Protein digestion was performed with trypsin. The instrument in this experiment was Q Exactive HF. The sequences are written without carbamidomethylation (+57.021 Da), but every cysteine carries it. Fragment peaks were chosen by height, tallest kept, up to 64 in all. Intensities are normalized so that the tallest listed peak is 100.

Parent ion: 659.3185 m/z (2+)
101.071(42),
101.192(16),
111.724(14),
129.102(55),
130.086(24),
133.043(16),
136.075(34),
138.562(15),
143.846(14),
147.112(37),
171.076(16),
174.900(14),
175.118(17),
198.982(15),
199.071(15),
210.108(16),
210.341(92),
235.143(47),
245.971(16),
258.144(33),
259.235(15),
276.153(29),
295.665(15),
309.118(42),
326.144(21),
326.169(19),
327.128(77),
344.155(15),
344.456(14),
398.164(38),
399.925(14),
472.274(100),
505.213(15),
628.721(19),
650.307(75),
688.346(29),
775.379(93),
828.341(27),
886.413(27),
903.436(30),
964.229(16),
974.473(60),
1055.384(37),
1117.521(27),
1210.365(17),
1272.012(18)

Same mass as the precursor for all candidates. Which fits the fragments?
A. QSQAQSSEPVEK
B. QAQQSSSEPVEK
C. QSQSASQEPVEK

The answer is QSQAQSSEPVEK, option A.

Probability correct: 99%
Identified fragments:
  147.11 y1 +K
  276.15 y2 +E
  472.27 y4 +PV
  688.35 y6 +SE
  775.38 y7 +S
  903.44 y8 +Q
  974.47 y9 +A
  344.16 b3 +QSQ
  129.10 y1-H2O
  130.09 y1-NH3
  258.14 y2-H2O
  886.41 y8-NH3
  199.07 b2-NH3
  326.14 b3-H2O
  327.13 b3-NH3
  398.16 b4-NH3
  828.34 b8-H2O
  101.07 a1
  650.31 precursor-H2O++
  326.17 int EPV